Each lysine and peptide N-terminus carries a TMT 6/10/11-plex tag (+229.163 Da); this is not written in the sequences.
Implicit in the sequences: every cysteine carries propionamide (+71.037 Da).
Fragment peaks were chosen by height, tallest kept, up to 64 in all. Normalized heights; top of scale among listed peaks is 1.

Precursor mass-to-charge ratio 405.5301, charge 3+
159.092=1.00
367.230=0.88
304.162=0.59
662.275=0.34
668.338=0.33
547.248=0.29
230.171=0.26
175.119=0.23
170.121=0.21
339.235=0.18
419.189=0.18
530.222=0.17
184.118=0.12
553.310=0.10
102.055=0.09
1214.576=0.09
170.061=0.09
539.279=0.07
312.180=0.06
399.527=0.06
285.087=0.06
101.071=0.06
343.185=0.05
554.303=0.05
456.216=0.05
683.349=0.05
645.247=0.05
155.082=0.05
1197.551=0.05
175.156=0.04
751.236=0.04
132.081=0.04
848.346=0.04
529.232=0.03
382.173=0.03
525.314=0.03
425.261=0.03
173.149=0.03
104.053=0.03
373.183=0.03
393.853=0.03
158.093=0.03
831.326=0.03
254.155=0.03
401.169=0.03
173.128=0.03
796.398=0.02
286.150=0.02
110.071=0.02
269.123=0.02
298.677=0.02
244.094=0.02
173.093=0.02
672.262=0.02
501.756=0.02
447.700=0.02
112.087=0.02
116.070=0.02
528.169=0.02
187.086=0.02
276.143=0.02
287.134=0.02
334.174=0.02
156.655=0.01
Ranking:
1. HWDQN[+0.9840]ER, confident, 99%
Mods: deamidation on N5 | Elemental formula: C49[13C]4H76N15[15N]O17 | Calculated mass: 1213.5679 Da | Precursor mass error: +0.5 ppm | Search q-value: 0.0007 | From protein: Amino acid transporter heavy chain SLC3A2 (Slc3a2, P10852) | Position in protein: 449-455 | Species: Mus musculus
Marked peaks:
101.071 imm(Q)
102.055 imm(E)
110.071 imm(H)
112.087 imm(R-NH3)
158.093 y1-NH3
159.092 imm(W)
175.119 y1
184.118 b1^2
230.171 whole tag
244.094 int DQ
286.150 y2-H2O
287.134 y2-NH3
304.162 y2
339.235 a1
367.230 b1
399.527 p-H2O^3
419.189 y3
447.700 b5-NH3^2
456.216 b5^2
525.314 a2
530.222 y4-NH3
547.248 y4
553.310 b2
645.247 y5-NH3
662.275 y5
668.338 b3
796.398 b4
831.326 y6-NH3
1214.576 p

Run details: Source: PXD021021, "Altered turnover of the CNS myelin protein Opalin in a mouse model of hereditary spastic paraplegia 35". Sampled organism(s): Mus musculus. The proteins underwent trypsin digestion. Instrument: LTQ Orbitrap Velos. These are deconvoluted peaks, so an ion of higher charge, the precursor included, can appear at its 1+ m/z.